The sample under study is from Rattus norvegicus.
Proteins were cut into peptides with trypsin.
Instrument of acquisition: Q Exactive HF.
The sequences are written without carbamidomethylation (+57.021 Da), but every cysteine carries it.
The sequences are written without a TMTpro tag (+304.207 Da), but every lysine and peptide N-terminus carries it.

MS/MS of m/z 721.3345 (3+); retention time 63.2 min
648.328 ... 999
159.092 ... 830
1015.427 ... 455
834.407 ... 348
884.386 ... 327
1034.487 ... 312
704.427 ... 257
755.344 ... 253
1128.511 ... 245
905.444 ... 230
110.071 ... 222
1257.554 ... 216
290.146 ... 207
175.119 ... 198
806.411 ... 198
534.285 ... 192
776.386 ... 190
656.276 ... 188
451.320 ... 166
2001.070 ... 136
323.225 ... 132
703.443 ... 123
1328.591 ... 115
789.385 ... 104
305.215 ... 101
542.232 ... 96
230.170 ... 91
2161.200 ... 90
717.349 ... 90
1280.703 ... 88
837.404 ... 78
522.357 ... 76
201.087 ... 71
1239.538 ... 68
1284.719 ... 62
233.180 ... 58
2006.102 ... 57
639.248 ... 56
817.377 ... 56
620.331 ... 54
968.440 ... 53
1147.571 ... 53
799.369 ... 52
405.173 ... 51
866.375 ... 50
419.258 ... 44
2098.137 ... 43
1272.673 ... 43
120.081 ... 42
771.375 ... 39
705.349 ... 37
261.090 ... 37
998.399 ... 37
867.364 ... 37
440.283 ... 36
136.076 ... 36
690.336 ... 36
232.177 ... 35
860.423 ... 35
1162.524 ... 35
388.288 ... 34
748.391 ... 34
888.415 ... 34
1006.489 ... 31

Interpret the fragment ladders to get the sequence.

The neutral mass of the precursor (m/z 721.3345, 3+) is 2160.982 Da.

y ions read from the C-terminal end; the starting point is water plus a proton (19.018):
y1 175.119: +156.101 = R
y2 290.146: +115.027 = D
y3 405.173: +115.027 = D
y4 542.232: +137.059 = H
y5 656.276: +114.044 = N
y6 755.344: +99.068 = V
y7 884.386: +129.042 = E
y8 1015.427: +131.041 = M
y9 1128.511: +113.084 = L/I
y10 1257.554: +129.043 = E
y11 1328.591: +71.037 = A
Whole peptide (MH+) minus the last y ion: 833.40 = a gap, left open

b ions read from the N-terminal end; the starting point is a proton (1.007):
b? 419.258: +418.251 = perhaps N, or G + G, after taking off the terminal +304.21
b? 534.285: +115.027 = D
b? 648.328: +114.043 = N
b? 834.407: +186.079 = W
b? 905.444: +71.037 = A
b? 1034.487: +129.043 = E
b? 1147.571: +113.084 = L/I

Result: [418.251]DNWAELMEVNHDDR, incomplete where a mass is shown. Each L may be isoleucine.

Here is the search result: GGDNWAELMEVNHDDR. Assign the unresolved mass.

Gap 418.251 -> (tmtpro)-GG (418.250)
Whole peptide: calculated 2160.982 Da, measured 2160.982.

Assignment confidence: secure
Fragment annotation: {"175.119": "y1", "290.146": "y2", "405.173": "y3", "542.232": "y4", "656.276": "y5", "755.344": "y6", "884.386": "y7", "1015.427": "y8", "1128.511": "y9", "1257.554": "y10", "1328.591": "y11", "419.258": "b2", "534.285": "b3", "648.328": "b4", "834.407": "b5", "905.444": "b6", "1034.487": "b7", "1147.571": "b8", "639.248": "y5-NH3", "866.375": "y7-H2O", "867.364": "y7-NH3", "998.399": "y8-NH3", "1239.538": "y10-H2O", "817.377": "b5-NH3", "888.415": "b6-NH3", "620.331": "a4", "806.411": "a5", "1006.489": "a7", "201.087": "internal AE", "261.090": "internal ME", "110.071": "immonium H", "159.092": "immonium W", "305.215": "intact tag"}